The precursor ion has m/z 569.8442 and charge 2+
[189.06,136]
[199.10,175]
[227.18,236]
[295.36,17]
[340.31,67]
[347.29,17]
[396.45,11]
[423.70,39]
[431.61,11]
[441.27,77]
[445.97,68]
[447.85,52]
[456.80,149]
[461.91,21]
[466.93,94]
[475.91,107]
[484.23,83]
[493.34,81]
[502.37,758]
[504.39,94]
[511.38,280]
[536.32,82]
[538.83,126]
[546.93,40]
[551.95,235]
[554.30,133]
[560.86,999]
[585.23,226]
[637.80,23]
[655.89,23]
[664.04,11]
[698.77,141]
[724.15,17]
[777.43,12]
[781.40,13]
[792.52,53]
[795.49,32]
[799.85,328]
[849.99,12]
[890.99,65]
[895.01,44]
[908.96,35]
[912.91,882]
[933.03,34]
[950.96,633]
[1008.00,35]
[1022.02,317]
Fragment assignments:
  189.06 y2
  347.29 y4
  484.23 y5
  585.23 y6
  799.85 y8
  912.91 y9
  456.80 y9++
  227.18 b2
  340.31 b3
  441.27 b4
  554.30 b5
  792.52 b7
  475.91 b9++
  511.38 b10++
  781.40 y8-H2O
  447.85 y9-H2O++
  504.39 y10-H2O++
  536.32 b5-H2O
  199.10 a2
  560.86 prec-H2O++
Assignment: LILTLTHGTAV - 99%
Monoisotopic mass: 1137.6758 Da
Intensity explained: 59%
Cleavages seen: 8 of 10
From protein: Fatty acid-binding protein, heart (FABP3, P05413)
Position in protein: 114-124
Protein's organism: Homo sapiens
Neutral mass: 1137.674 Da
Specificity: one end was not made by the enzyme

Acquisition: Derived from Homo sapiens. Conditions of this sample: material: heart right ventricle; clinical group: tetralogy of Fallot; extract: anti-CAMK2D immunoaffinity enrichment, 8-14 kDa gel band. Digestion was done with trypsin. Instrument of acquisition: LTQ Orbitrap Velos. MS2 resolution: low (0.5 m/z tolerance).